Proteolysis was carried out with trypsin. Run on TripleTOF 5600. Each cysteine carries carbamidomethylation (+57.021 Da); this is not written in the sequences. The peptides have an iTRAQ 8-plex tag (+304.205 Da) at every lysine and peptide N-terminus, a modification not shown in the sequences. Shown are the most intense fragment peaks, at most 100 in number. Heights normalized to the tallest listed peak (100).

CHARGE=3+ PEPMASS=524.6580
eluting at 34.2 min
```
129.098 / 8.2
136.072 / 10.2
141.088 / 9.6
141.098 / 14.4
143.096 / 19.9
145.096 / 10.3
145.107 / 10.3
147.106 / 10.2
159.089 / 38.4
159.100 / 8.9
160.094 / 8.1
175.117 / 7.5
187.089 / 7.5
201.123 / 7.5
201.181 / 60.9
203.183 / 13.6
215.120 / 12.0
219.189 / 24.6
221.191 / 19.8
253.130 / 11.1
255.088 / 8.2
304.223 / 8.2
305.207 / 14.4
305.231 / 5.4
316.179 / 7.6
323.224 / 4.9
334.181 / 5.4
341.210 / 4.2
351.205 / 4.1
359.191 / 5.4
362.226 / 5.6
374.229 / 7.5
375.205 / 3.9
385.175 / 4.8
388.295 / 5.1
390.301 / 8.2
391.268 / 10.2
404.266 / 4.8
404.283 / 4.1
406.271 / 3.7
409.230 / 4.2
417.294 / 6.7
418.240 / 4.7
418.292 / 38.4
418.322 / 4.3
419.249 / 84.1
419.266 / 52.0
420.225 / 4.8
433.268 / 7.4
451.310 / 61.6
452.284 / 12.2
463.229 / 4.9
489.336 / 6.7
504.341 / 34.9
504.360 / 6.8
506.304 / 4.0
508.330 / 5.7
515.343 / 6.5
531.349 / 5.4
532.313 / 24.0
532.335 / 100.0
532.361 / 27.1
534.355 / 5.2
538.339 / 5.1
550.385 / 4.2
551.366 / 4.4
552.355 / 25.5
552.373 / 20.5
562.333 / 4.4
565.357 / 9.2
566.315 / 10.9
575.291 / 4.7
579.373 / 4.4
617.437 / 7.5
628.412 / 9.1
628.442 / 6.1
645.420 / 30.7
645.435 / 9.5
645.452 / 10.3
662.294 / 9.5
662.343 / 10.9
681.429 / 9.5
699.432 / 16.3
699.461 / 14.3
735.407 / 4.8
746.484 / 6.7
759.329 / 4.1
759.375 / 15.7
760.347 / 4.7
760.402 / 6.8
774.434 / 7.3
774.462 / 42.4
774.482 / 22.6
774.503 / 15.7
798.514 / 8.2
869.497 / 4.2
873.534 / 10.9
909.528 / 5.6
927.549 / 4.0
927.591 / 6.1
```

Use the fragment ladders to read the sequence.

Precursor (3+) at m/z 524.6580: neutral mass 1570.952 Da.

From the C-terminus, the y series, with water plus one proton (19.018) as its origin:
y1 451.310: +432.292 = K(+304.21)
y2 552.373: +101.063 = T
y3 699.432: +147.059 = F
y4 798.514: +99.082 = V
y5 927.549: +129.035 = E
Gap between the last y ion and the whole peptide (MH+): 644.41 = a gap, left open

b ladder (N-terminus first), start = proton (1.007):
b1 419.249: +418.242 = N with the terminal +304.21
b2 532.335: +113.086 = L/I
b3 645.420: +113.085 = L/I
b4 774.462: +129.042 = E
b5 873.534: +99.072 = V
How far from the last b ion to MH+ minus water? 680.41 = a gap, left open

Result: NLIEVFTK, 1570.954 Da (calculated). The mass differences alone cannot distinguish L from I.

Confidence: 99%
Peak annotations: {"451.310": "y1", "552.373": "y2", "699.432": "y3", "798.514": "y4", "927.549": "y5", "419.249": "b1", "532.335": "b2", "645.420": "b3", "774.462": "b4", "873.534": "b5", "534.355": "y2-18", "681.429": "y3-18", "341.210": "y3-18^2", "909.528": "y5-18", "391.268": "a1", "504.341": "a2", "617.437": "a3"}